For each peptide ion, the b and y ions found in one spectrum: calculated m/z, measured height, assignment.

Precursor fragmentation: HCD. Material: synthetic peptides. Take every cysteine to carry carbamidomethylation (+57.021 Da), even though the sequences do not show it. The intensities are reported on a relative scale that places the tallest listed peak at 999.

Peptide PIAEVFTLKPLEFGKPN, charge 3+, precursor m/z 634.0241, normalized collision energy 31
m=133.061 h=70 [y1]
m=211.144 h=480 [b2]
m=230.114 h=999 [y2]
m=282.181 h=210 [b3]
m=358.208 h=40 [y3]
m=411.224 h=290 [b4]
m=415.230 h=60 [y4]
m=451.243 h=270 [y8^2]
m=510.292 h=180 [b5]
m=515.290 h=80 [y9^2]
m=562.298 h=120 [y5]
m=622.356 h=70 [y11^2]
m=657.361 h=100 [b6]
m=669.887 h=20 [b12^2]
m=691.341 h=120 [y6]
m=695.890 h=160 [y12^2]
m=745.424 h=130 [y13^2]
m=758.408 h=100 [b7]
m=804.425 h=60 [y7]
m=809.946 h=100 [y14^2]
m=835.979 h=20 [b15^2]
m=845.464 h=629 [y15^2]
m=871.492 h=50 [b8]
m=901.478 h=490 [y8]
m=902.006 h=140 [y16^2]
m=999.587 h=20 [b9]
m=1029.573 h=80 [y9]
m=1142.657 h=40 [y10]
m=1243.704 h=40 [y11]

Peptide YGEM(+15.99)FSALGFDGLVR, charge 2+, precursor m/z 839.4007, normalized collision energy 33
m=175.119 h=260 [y1]
m=221.092 h=200 [b2]
m=274.187 h=100 [y2]
m=350.135 h=310 [b3]
m=444.293 h=559 [y4]
m=497.170 h=210 [b4]
m=559.320 h=150 [y5]
m=644.238 h=40 [b5]
m=706.388 h=150 [y6]
m=731.271 h=30 [b6]
m=763.410 h=999 [y7]
m=876.494 h=559 [y8]
m=947.531 h=589 [y9]
m=1034.563 h=859 [y10]
m=1181.631 h=509 [y11]
m=1328.667 h=50 [y12]

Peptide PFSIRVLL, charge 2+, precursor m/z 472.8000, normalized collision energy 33
m=132.102 h=40 [y1]
m=245.128 h=120 [b2]
m=245.186 h=40 [y2]
m=301.176 h=70 [b5^2]
m=332.160 h=40 [b3]
m=350.711 h=30 [b6^2]
m=407.253 h=30 [b7^2]
m=500.355 h=60 [y4]
m=601.346 h=30 [b5]
m=613.440 h=90 [y5]
m=700.472 h=999 [y6]
m=813.498 h=50 [b7]
m=847.540 h=889 [y7]

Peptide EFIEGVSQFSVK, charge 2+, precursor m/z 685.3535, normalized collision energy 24
m=147.113 h=90 [y1]
m=246.181 h=50 [y2]
m=277.118 h=639 [b2]
m=333.213 h=110 [y3]
m=390.202 h=170 [b3]
m=480.282 h=110 [y4]
m=490.756 h=40 [y9^2]
m=519.245 h=90 [b4]
m=547.298 h=170 [y10^2]
m=576.266 h=30 [b5]
m=608.340 h=90 [y5]
m=620.832 h=20 [y11^2]
m=675.335 h=60 [b6]
m=695.372 h=759 [y6]
m=794.441 h=150 [y7]
m=851.462 h=999 [y8]
m=980.505 h=869 [y9]
m=1093.589 h=320 [y10]
m=1223.594 h=10 [b11]

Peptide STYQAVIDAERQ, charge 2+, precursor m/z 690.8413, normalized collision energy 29
m=147.076 h=90 [y1]
m=189.087 h=230 [b2]
m=303.178 h=210 [y2]
m=352.150 h=110 [b3]
m=366.188 h=20 [y6^2]
m=432.220 h=120 [y3]
m=480.209 h=170 [b4]
m=503.257 h=470 [y4]
m=551.246 h=290 [b5]
m=596.801 h=50 [y10^2]
m=618.284 h=669 [y5]
m=650.314 h=90 [b6]
m=731.368 h=999 [y6]
m=763.398 h=20 [b7]
m=830.437 h=739 [y7]
m=901.474 h=849 [y8]
m=1029.532 h=270 [y9]
m=1192.596 h=100 [y10]
m=1234.606 h=30 [b11]

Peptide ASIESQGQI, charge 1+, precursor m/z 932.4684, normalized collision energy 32
m=159.076 h=250 [b2]
m=260.160 h=812 [y2]
m=272.160 h=687 [b3]
m=317.182 h=780 [y3]
m=445.241 h=593 [y4]
m=488.235 h=874 [b5]
m=532.273 h=874 [y5]
m=616.294 h=687 [b6]
m=673.315 h=999 [b7]
m=801.374 h=500 [b8]

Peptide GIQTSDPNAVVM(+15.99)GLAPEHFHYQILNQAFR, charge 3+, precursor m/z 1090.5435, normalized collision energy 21
m=299.171 h=500 [b3]
m=602.278 h=999 [b6]
m=900.452 h=500 [y14^2]
m=1082.548 h=999 [b11]
m=1334.676 h=999 [y23^2]

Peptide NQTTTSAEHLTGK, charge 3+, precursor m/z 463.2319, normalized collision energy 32
m=147.113 h=316 [y1]
m=204.134 h=466 [y2]
m=243.109 h=566 [b2]
m=278.166 h=333 [y5^2]
m=305.182 h=649 [y3]
m=342.687 h=150 [y6^2]
m=344.156 h=50 [b3]
m=378.206 h=400 [y7^2]
m=418.266 h=516 [y4]
m=421.722 h=916 [y8^2]
m=472.246 h=766 [y9^2]
m=522.770 h=500 [y10^2]
m=555.325 h=450 [y5]
m=573.293 h=250 [y11^2]
m=621.291 h=67 [b12^2]
m=684.367 h=383 [y6]
m=755.405 h=483 [y7]
m=842.437 h=999 [y8]
m=943.484 h=766 [y9]
m=1044.532 h=83 [y10]

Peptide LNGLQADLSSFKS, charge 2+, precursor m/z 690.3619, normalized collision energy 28
m=106.050 h=20 [y1]
m=228.134 h=619 [b2]
m=234.145 h=320 [y2]
m=285.156 h=939 [b3]
m=381.213 h=240 [y3]
m=398.240 h=170 [b4]
m=468.245 h=230 [y4]
m=491.746 h=70 [y9^2]
m=526.298 h=80 [b5]
m=548.288 h=40 [y10^2]
m=555.277 h=330 [y5]
m=576.798 h=30 [y11^2]
m=597.336 h=40 [b6]
m=633.820 h=110 [y12^2]
m=668.361 h=260 [y6]
m=712.362 h=70 [b7]
m=783.388 h=390 [y7]
m=854.425 h=859 [y8]
m=912.479 h=30 [b9]
m=982.484 h=999 [y9]
m=1095.568 h=190 [y10]
m=1146.579 h=30 [b11]
m=1152.589 h=769 [y11]
m=1266.632 h=150 [y12]

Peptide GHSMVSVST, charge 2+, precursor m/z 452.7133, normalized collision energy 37
m=104.052 h=20 [immonium M]
m=120.066 h=999 [y1]
m=195.088 h=859 [b2]
m=207.098 h=559 [y2]
m=282.120 h=749 [b3]
m=300.134 h=80 [b6^2]
m=413.160 h=380 [b4]
m=424.203 h=20 [y8^2]
m=512.229 h=330 [b5]
m=599.261 h=310 [b6]
m=698.329 h=40 [b7]